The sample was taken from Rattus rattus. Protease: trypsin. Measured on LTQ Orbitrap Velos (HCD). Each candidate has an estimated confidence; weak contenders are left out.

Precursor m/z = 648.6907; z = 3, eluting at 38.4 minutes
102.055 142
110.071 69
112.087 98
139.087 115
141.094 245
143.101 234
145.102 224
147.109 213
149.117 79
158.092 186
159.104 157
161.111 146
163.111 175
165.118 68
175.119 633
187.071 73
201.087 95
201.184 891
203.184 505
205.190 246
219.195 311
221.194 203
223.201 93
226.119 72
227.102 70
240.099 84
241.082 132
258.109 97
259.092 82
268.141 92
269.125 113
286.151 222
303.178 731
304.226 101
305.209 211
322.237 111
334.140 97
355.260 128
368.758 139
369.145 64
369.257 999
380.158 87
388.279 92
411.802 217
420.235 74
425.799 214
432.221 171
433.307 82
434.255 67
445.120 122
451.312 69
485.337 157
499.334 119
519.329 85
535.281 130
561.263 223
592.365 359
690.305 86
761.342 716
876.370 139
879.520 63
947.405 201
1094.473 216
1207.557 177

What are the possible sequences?
(+304.21)-K(+304.21)LFADAEEEQR
ID confidence: very high

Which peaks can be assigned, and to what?
102.055 is imm(E) | 112.087 is imm(R-NH3) | 158.092 is y1-NH3 | 175.119 is y1 | 187.071 is internal AD | 201.087 is internal AE | 240.099 is internal EQ-H2O | 241.082 is internal EE-H2O | 258.109 is internal EQ | 259.092 is internal EE | 286.151 is y2-NH3 | 303.178 is y2 | 305.209 is tag ion | 334.140 is internal FAD | 369.257 is b1(2+) | 425.799 is b2(2+) | 432.221 is y3 | 499.334 is b3(2+) | 561.263 is y4 | 592.365 is b5(2+) | 690.305 is y5 | 761.342 is y6 | 876.370 is y7 | 947.405 is y8 | 1094.473 is y9 | 1207.557 is y10

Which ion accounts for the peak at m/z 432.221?
The ion y3 gives the peak at m/z 432.221; it corresponds to the last 3 residues (EQR), charge 1+.